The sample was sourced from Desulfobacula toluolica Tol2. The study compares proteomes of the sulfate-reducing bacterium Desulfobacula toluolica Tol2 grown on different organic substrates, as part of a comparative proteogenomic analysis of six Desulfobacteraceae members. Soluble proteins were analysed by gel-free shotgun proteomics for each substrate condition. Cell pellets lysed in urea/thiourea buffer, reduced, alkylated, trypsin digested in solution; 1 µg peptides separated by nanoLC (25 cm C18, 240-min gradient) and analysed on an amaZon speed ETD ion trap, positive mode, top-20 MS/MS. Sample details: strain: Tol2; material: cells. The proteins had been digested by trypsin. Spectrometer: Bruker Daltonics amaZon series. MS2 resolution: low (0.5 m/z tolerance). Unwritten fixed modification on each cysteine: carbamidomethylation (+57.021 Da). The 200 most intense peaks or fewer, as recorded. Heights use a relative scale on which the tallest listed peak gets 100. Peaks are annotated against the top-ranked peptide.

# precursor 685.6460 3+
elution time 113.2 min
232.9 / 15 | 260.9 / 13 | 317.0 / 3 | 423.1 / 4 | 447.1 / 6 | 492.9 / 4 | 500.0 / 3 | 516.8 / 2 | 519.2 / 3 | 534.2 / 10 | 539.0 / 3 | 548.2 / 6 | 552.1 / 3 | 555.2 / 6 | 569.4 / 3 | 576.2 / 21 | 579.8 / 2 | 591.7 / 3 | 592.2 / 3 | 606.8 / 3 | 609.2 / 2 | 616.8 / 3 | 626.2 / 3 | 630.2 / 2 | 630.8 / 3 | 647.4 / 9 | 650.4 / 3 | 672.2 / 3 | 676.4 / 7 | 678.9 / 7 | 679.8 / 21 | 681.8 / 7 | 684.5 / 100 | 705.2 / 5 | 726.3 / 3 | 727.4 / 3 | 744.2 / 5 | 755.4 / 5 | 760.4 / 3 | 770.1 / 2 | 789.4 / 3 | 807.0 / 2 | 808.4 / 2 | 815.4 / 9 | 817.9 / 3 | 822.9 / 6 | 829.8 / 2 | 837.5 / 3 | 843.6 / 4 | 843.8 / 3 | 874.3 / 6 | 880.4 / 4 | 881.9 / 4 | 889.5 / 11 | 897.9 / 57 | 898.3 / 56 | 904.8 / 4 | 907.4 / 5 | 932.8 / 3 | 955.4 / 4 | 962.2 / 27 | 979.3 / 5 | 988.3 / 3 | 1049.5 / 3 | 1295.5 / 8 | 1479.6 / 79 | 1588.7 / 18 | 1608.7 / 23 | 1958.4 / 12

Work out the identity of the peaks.
232.9 is a(2), 260.9 is b(2), 447.1 is b(3), 534.2 is y(8)²⁺, 576.2 is b(4), 591.7 is y(9)²⁺, 630.2 is y(5)-NH3, 647.4 is y(5) or y(10)-H2O²⁺, 679.8 is p-H2O³⁺, 726.3 is b(6)-H2O, 744.2 is b(6), 760.4 is y(6), 822.9 is b(13)²⁺, 889.5 is y(7)-H2O or y(14)-NH3²⁺, 897.9 is y(14)²⁺, 907.4 is y(7), 979.3 is y(15)²⁺, 988.3 is b(8), 1049.5 is y(8)-H2O, 1295.5 is b(10), 1479.6 is y(12), 1608.7 is y(13)

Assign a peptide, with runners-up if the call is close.
PYWEPAEDCFIVHYTK - 0.99

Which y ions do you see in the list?
y6, y7, y8, y9, y12, y13, y14 and y15.

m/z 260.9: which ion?
You are looking at b(2) at m/z 260.9, which corresponds to the first 2 residues (PY), charge 1+.

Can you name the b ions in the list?
b2, b3, b4, b6, b8, b10 and b13.

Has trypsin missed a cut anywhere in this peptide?
It has none.